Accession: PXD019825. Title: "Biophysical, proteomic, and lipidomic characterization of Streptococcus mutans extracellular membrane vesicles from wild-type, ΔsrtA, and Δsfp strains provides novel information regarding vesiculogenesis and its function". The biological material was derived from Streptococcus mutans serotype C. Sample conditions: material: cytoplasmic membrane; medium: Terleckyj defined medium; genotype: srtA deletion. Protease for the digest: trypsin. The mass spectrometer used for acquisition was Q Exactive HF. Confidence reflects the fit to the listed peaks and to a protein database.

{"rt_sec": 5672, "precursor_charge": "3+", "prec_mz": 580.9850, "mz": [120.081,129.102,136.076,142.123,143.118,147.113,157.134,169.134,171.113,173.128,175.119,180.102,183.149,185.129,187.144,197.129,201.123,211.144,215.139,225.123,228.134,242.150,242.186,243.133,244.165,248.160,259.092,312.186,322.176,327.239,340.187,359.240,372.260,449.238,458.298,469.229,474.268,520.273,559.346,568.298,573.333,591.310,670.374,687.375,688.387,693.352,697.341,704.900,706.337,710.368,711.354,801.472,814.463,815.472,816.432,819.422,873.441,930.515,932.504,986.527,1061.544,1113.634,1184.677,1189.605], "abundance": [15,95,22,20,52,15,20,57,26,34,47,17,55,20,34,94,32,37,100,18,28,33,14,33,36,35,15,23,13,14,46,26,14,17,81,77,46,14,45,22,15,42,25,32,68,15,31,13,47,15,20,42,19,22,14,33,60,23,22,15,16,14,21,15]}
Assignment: LAGLLASELGENVDLAR
Chance of being right: 0.99
Alternatives: none
PTMs: none
Formula: C75H129N21O26
Theoretical neutral mass: 1739.9418 Da
Mass error: -4.9 ppm
Bond coverage: 9 of 16
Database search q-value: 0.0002
Source protein: Ribonuclease Y (rny, Q8DVK7)
Position in protein: 361-377
Observed mass: 1739.933 Da
Peaks accounted for: y1 (175.119); y3 (359.240); y4 (474.268); y5 (573.333); y6 (687.375); y8 (873.441); y9 (986.527); b2 (185.129); b3 (242.150); a2 (157.134)
Apparently also in the isolation window: ELPLEEVEIETPITK, 3+, precursor 580.65. Ions: y1 (147.113); b2 (243.133); y2 (248.160); b3 (340.187); y4 (458.298); y5 (559.346); y6 (688.387); b6 (711.354); y7 (801.472); y8 (930.515)